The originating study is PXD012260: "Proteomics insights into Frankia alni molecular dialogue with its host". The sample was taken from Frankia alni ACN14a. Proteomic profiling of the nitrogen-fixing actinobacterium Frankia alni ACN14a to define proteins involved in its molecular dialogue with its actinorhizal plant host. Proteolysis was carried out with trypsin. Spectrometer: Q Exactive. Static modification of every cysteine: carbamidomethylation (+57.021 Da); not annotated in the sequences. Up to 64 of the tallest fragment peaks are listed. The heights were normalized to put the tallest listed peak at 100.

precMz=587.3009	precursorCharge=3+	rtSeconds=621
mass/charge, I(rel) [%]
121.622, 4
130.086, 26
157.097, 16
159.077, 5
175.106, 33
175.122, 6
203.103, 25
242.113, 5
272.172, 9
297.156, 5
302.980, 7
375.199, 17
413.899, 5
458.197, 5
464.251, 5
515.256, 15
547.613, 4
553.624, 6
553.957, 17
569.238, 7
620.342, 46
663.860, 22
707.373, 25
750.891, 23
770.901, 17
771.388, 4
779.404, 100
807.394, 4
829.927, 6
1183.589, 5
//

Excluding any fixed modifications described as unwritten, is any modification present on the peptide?
No, there is none to report.

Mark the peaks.
375.199 y3
464.251 y8²⁺
620.342 y11²⁺
663.860 y12²⁺
707.373 y13²⁺
750.891 y14²⁺
779.404 y15²⁺
829.927 y16²⁺
553.624 y16³⁺
203.103 b2
242.113 b3-H2O
175.106 a2
159.077 int TG

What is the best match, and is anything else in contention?
TTGSSSPSKPLRADAER
Posterior probability: 99%